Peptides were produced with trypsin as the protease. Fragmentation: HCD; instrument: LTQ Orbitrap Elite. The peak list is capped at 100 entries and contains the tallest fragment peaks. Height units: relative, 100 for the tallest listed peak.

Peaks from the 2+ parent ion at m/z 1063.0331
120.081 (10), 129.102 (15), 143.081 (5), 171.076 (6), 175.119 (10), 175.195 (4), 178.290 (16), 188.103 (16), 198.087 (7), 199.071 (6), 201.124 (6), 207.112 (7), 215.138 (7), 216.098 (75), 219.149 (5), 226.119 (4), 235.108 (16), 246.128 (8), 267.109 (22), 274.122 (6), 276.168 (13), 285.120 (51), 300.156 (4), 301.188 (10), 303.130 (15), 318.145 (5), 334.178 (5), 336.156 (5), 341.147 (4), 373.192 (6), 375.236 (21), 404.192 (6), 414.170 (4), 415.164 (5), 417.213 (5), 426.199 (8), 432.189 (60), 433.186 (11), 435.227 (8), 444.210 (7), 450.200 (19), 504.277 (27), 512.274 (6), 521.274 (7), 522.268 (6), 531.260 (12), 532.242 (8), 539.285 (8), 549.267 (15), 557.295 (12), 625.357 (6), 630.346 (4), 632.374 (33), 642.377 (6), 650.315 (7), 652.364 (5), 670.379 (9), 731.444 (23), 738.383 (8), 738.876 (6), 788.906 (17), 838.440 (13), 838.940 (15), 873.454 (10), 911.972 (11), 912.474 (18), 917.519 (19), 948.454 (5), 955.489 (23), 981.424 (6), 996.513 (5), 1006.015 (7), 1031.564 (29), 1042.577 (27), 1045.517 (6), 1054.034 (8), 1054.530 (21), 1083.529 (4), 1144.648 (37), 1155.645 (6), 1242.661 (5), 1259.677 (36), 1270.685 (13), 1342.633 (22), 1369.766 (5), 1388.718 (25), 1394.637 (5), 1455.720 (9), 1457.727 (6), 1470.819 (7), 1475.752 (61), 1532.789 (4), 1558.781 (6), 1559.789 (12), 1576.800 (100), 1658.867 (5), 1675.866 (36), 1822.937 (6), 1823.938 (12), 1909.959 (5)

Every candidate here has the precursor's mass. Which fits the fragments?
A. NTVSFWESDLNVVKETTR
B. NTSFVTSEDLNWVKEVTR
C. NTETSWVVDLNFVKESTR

B (NTSFVTSEDLNWVKEVTR). Matched fragment ions of the b and y series: 9 for A, 30 for B and 6 for C.

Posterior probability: 0.99
What each peak is: 120.081 = Imm-F, 175.119 = y1, 188.103 = a2, 198.087 = b2-H2O, 199.071 = b2-NH3, 201.124 = VT internal, 207.112 = SF-CO internal, 216.098 = b2, 235.108 = SF internal, 276.168 = y2, 285.120 = b3-H2O, 303.130 = b3, 318.145 = TSF-H2O internal, 334.178 = SFV internal, 336.156 = TSF internal, 375.236 = y3, 432.189 = b4-H2O, 435.227 = TSFV internal, 450.200 = b4, 504.277 = y4, 521.274 = a5, 531.260 = b5-H2O, 532.242 = b5-NH3, 549.267 = b5, 630.346 = y10²⁺, 632.374 = y5, 650.315 = b6, 731.444 = y6, 738.383 = y12²⁺, 788.906 = y13²⁺, 838.440 = y14²⁺, 838.940 = y14²⁺ 13C, 911.972 = y15²⁺, 912.474 = y15²⁺ 13C, 917.519 = y7, 955.489 = y16²⁺, 981.424 = b9, 1006.015 = y17²⁺, 1031.564 = y8, 1054.034 = parent-H2O²⁺, 1054.530 = parent-NH3²⁺, 1144.648 = y9, 1242.661 = y10-NH3, 1259.677 = y10, 1388.718 = y11, 1394.637 = b12, 1457.727 = y12-H2O, 1475.752 = y12, 1558.781 = y13-H2O, 1559.789 = y13-NH3, 1576.800 = y13, 1675.866 = y14, 1822.937 = y15, 1823.938 = y15 13C, 1909.959 = y16